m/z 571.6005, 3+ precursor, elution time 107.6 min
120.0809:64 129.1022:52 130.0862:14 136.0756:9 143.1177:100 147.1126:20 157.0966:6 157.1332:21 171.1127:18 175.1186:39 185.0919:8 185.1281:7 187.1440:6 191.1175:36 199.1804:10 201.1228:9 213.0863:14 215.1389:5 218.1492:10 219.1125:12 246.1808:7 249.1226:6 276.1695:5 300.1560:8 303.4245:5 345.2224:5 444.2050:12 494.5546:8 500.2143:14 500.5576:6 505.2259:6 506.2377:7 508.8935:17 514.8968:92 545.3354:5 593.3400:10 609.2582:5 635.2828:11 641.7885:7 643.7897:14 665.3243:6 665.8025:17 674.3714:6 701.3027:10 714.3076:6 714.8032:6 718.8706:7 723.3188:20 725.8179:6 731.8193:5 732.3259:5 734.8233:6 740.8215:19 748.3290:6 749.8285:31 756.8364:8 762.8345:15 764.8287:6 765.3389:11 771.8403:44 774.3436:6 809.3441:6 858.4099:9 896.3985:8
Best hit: unassigned
Measured neutral mass: 1711.780 Da

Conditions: Taxonomy: Bacillus atrophaeus ATCC 9372. Conditions of this sample: strain: ATCC 9372; material: spores; extract: SDS-PAGE single band, trypsin digest. Protease for the digest: trypsin. Mass spectrometer: Q Exactive HF.